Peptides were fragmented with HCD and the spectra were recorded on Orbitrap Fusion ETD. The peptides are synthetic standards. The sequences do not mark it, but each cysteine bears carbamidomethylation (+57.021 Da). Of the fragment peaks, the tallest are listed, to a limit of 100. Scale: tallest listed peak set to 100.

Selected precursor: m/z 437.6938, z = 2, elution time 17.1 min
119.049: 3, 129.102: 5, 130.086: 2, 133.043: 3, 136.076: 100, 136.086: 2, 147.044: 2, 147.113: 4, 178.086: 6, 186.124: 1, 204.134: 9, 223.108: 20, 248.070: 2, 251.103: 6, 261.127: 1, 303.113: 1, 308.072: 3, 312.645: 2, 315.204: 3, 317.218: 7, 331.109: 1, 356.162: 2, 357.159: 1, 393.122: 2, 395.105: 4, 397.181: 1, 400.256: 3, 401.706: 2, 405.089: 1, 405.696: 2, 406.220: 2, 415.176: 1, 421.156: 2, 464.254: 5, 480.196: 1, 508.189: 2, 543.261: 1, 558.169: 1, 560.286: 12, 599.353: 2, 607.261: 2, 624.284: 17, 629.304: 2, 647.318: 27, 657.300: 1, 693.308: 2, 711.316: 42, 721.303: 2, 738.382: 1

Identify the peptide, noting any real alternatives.
YSCM[Oxidation]LGK (0.99)

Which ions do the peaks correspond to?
{"y1-18": 129.10, "y1-17": 130.09, "imm. C(cam)": 133.04, "imm. Y": 136.08, "y1": 147.11, "y2-18": 186.12, "y2": 204.13, "a2": 223.11, "internal SC": 248.07, "b2": 251.10, "internal M[Oxidation]L": 261.13, "internal CM[Oxidation]": 308.07, "y5^2+": 312.65, "y3": 317.22, "y6^2+": 356.16, "b3-18": 393.12, "internal SCM[Oxidation]": 395.11, "y4-64": 400.26, "prec-64^2+": 405.70, "internal CM[Oxidation]L": 421.16, "y4": 464.25, "internal SCM[Oxidation]L": 508.19, "b4": 558.17, "y5-64": 560.29, "y5-17": 607.26, "y5": 624.28, "y6-64": 647.32, "y6-18": 693.31, "y6": 711.32}